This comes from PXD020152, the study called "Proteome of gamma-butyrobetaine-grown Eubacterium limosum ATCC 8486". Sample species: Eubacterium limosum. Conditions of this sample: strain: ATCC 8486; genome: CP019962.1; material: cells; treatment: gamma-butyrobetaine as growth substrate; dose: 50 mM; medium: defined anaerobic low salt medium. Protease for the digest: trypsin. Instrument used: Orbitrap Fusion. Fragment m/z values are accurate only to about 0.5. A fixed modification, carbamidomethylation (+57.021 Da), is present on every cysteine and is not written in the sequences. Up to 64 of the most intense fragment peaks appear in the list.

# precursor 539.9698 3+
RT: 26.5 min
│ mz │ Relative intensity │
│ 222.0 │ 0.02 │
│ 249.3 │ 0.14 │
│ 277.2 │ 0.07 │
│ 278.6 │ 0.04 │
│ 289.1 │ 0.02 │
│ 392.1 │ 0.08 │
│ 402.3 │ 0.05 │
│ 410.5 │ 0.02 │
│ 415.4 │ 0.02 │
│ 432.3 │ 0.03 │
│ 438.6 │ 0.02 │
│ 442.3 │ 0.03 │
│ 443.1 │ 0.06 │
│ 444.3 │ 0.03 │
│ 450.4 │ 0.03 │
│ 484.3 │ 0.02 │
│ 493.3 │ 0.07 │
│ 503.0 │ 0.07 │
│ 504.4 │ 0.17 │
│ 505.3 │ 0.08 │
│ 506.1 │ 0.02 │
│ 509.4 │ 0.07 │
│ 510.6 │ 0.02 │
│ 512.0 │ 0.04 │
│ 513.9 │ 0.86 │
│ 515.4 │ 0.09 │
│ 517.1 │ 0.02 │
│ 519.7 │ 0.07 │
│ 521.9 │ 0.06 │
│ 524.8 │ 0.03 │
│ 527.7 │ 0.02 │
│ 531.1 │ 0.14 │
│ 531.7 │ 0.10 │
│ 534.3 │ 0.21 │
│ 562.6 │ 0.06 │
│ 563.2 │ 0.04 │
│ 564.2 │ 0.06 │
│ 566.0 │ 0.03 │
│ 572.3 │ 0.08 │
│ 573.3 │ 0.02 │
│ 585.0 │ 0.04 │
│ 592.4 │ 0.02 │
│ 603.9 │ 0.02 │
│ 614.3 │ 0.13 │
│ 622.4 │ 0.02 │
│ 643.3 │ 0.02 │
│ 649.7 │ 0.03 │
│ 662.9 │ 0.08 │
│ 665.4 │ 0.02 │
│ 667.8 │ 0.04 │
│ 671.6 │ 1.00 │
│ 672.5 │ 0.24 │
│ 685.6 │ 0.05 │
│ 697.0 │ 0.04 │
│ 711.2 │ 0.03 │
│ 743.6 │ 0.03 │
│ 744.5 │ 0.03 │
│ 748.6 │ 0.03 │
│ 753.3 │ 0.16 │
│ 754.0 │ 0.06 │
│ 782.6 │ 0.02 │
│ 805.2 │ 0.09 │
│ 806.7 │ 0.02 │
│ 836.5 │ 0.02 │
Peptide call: IYDTSQKPIGILNR
ID confidence: almost certain
Could also be: none
Modified residues: none | Elemental formula: C72H120N20O22 | Calculated mass: 1616.8886 Da | Share of listed intensity explained: 40% | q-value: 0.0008 | Neutral mass: 1616.888 Da | Residues the ladder does not order: S5-K7, N13-R14
Assignments: {"a2": 249.3, "b2": 277.2, "y3": 402.3, "b4": 493.3, "y4": 515.4, "precursor-H2O³⁺": 534.3, "y5": 572.3, "y5 isotope": 573.3, "y11²⁺": 614.3, "b12²⁺": 665.4, "y12²⁺": 671.6, "y6": 685.6, "y13²⁺": 753.3, "y7": 782.6, "b7": 836.5}